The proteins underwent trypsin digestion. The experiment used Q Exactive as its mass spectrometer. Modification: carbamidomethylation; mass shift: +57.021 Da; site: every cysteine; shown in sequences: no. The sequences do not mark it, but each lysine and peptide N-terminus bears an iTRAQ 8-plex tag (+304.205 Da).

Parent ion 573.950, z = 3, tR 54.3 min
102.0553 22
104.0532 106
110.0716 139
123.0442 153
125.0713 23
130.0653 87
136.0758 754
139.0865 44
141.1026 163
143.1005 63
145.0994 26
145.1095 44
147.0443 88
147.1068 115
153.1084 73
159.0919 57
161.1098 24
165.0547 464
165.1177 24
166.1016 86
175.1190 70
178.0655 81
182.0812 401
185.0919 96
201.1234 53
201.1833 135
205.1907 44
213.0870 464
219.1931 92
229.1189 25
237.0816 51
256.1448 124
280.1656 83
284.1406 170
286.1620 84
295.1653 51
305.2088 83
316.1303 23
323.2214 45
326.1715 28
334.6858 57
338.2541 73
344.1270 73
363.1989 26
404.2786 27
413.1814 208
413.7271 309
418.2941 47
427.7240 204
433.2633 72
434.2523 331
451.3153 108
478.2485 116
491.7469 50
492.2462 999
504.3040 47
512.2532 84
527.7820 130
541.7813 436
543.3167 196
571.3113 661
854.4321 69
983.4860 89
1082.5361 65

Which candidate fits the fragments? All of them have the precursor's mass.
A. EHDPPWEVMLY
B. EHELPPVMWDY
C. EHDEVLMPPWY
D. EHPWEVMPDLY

D; EHPWEVMPDLY. The counts of b and y ions that match are 5 for A, 4 for B, 4 for C and 12 for D.

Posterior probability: 99%
Peak labels: 102.0553 = E immonium; 104.0532 = M immonium; 110.0716 = H immonium; 136.0758 = Y immonium; 159.0919 = W immonium; 182.0812 = y(1); 185.0919 = internal PD-CO; 201.1234 = internal EV-CO; 213.0870 = internal PD; 229.1189 = internal EV; 256.1448 = internal PW-CO; 284.1406 = internal PW; 286.1620 = b(2)²⁺; 295.1653 = y(2); 305.2088 = cleaved tag; 316.1303 = internal WE; 326.1715 = internal PDL; 334.6858 = b(3)²⁺; 344.1270 = internal MPD; 413.1814 = internal PWE; 427.7240 = b(4)²⁺; 434.2523 = b(1); 492.2462 = b(5)²⁺; 541.7813 = b(6)²⁺; 543.3167 = a(2); 571.3113 = b(2); 854.4321 = b(4); 983.4860 = b(5); 1082.5361 = b(6)